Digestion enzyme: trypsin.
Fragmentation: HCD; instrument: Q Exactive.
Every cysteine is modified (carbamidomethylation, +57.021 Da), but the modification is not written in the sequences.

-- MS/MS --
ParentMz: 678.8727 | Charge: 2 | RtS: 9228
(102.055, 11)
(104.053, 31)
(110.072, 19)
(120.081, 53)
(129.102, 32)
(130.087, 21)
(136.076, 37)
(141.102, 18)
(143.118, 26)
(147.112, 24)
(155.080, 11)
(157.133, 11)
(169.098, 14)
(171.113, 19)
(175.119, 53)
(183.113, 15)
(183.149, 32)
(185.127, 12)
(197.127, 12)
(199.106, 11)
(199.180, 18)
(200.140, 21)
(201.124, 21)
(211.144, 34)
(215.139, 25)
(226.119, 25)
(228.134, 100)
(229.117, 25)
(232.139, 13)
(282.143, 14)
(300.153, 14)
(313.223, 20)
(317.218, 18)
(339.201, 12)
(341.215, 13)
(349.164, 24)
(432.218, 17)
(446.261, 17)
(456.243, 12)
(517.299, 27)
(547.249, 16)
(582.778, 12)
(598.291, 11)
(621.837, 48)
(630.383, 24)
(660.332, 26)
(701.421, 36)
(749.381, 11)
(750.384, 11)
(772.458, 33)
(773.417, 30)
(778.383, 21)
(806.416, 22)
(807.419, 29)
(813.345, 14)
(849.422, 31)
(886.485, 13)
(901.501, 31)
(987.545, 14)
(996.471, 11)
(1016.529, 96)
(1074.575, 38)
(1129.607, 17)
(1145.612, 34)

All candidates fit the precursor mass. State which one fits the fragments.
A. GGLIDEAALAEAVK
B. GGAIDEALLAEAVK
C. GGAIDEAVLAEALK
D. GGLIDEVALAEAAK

Chosen: A (GGLIDEAALAEAVK).

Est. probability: 99%
Marked peaks: 102.055 = imm. E | 129.102 = y1-H2O | 130.087 = y1-NH3 | 147.112 = y1 | 200.140 = a3 | 228.134 = b3 | 282.143 = EAV-H2O internal | 300.153 = EAV internal | 313.223 = a4 | 317.218 = y3 | 341.215 = b4 | 446.261 = y4 | 456.243 = b5 | 517.299 = y5 | 630.383 = y6 | 701.421 = y7 | 772.458 = y8 | 901.501 = y9 | 1016.529 = y10 | 1129.607 = y11